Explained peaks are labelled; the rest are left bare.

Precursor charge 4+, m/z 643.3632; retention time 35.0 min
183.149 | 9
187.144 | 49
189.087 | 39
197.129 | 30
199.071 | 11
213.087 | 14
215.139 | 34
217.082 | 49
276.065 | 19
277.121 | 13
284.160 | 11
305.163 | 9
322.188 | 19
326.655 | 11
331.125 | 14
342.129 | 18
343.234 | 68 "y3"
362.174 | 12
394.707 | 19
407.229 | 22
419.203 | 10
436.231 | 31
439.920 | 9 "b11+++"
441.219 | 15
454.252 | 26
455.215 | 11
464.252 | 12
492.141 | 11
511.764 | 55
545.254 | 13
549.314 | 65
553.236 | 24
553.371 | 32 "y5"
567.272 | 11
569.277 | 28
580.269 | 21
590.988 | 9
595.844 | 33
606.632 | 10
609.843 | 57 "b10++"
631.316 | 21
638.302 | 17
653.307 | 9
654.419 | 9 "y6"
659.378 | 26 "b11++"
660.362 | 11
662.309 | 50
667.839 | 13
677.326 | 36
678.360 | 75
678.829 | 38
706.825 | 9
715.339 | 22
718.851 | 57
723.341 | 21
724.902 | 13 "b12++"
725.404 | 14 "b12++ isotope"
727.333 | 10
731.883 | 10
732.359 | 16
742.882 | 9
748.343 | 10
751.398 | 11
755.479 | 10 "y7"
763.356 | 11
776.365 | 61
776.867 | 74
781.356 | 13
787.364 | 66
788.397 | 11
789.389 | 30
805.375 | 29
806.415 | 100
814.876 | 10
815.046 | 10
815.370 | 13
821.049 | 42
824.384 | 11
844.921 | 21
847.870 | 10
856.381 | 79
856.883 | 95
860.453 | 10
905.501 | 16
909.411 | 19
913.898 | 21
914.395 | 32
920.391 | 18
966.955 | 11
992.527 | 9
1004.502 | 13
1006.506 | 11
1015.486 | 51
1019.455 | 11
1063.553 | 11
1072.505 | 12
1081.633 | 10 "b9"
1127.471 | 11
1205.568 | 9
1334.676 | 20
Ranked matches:
  AQKLLH(+57.02)YLGHVMVNGPTTPIPVK, probability 15%
  AQKLLHYLGH(+57.02)VMVNGPTTPIPVK, probability 10%
  AQK(+57.02)LLHYLGHVMVNGPTTPIPVK, probability 5%
  none of these, probability 70%
The doubt is over which residue is modified.

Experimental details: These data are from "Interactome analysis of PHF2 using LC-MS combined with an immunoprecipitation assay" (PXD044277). Sample organism: Homo sapiens. Sample details: strain: HepG2; material: cells; genotype: overexpression of Flag/SBP-tagged PHF2; extract: streptavidin affinity pull-down; treatment: bait: Flag/SBP-PHF2. Digested with trypsin. Instrument and fragmentation method: Q Exactive, HCD.